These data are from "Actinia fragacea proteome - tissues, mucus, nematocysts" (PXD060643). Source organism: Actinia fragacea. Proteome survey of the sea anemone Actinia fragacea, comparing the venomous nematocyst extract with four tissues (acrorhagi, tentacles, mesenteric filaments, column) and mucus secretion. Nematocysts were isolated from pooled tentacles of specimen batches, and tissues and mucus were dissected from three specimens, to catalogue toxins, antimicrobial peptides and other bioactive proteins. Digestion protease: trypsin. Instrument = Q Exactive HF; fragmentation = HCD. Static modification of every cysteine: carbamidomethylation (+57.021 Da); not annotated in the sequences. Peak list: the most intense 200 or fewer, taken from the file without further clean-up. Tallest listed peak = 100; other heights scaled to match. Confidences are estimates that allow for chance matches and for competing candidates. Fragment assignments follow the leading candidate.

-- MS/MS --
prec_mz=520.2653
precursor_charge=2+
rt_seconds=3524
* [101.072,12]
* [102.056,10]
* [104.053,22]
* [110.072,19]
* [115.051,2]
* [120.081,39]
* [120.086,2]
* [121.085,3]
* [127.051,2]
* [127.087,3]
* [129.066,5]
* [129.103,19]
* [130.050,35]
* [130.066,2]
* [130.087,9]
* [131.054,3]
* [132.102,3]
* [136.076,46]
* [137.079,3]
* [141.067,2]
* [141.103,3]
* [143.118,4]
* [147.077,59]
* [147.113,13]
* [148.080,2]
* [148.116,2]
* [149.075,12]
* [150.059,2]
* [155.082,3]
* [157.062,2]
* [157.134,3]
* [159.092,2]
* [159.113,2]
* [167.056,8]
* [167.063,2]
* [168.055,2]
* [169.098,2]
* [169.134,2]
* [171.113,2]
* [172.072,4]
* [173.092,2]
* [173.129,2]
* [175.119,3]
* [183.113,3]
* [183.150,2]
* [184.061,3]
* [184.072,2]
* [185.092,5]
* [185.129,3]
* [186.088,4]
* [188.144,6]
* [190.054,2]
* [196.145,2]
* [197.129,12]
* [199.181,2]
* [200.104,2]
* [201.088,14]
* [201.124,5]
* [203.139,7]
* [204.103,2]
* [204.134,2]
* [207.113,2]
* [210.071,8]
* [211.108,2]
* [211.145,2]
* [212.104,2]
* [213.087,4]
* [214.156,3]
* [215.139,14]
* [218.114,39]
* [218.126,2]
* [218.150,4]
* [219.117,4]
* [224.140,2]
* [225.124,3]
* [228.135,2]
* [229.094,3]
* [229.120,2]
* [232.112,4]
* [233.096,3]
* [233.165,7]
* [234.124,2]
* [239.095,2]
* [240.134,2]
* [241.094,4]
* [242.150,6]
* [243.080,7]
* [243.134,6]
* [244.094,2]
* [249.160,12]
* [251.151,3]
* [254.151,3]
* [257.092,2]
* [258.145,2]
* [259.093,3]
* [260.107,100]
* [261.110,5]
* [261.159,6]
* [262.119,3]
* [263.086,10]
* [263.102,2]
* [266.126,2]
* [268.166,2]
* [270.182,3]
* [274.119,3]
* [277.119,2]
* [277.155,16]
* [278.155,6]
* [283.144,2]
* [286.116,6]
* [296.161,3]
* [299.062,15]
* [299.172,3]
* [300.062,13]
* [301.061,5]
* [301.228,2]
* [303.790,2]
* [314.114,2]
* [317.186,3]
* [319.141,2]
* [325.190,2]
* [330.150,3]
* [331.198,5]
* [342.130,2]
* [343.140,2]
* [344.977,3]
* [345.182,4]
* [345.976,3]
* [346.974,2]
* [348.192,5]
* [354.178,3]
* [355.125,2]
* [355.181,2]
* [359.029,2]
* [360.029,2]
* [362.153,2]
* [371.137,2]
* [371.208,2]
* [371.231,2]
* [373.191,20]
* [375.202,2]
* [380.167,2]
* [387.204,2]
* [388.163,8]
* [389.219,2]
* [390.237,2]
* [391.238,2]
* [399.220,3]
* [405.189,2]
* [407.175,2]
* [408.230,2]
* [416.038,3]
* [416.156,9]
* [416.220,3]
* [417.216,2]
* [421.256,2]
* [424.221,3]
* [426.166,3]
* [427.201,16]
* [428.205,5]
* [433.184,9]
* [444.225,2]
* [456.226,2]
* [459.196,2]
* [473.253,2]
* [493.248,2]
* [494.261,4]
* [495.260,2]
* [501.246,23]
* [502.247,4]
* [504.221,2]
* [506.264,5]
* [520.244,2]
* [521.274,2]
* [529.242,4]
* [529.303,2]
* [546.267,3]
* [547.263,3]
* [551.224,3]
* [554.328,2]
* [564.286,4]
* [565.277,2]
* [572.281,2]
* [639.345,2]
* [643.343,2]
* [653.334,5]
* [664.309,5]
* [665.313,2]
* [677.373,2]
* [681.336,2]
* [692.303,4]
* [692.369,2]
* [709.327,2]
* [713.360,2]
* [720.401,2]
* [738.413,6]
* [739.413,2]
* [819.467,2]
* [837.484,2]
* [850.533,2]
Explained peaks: 101.072 (Imm-Q), 115.051 (b2), 120.081 (Imm-F), 121.085 (Imm-F isotope), 129.066 (y1-H2O), 130.050 (y1-NH3), 131.054 (y1-NH3 isotope), 136.076 (Imm-Y), 137.079 (Imm-Y isotope), 147.077 (y1), 148.080 (y1 isotope), 172.072 (b3), 200.104 (y2-H2O), 201.088 (y2-NH3), 218.114 (y2), 219.117 (y2 isotope), 229.094 (internal GGN), 286.116 (b4), 319.141 (internal GNF), 331.198 (y3), 348.192 (internal YLA), 375.202 (internal NFI), 390.237 (internal IYL), 405.189 (a5), 416.156 (b5-NH3), 424.221 (internal FIY), 433.184 (b5), 494.261 (y4), 495.260 (y4 isotope), 529.242 (b6-NH3), 546.267 (b6), 681.336 (a7), 692.303 (b7-NH3), 709.327 (b7)
Leading candidate: GGGNFIYLAQ
Estimated probability: 0.99
Calculated mass: 1038.5134 Da
Mass error: +2.5 ppm
Intensity explained: 31%
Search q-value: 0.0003
Termini: one end was not made by the enzyme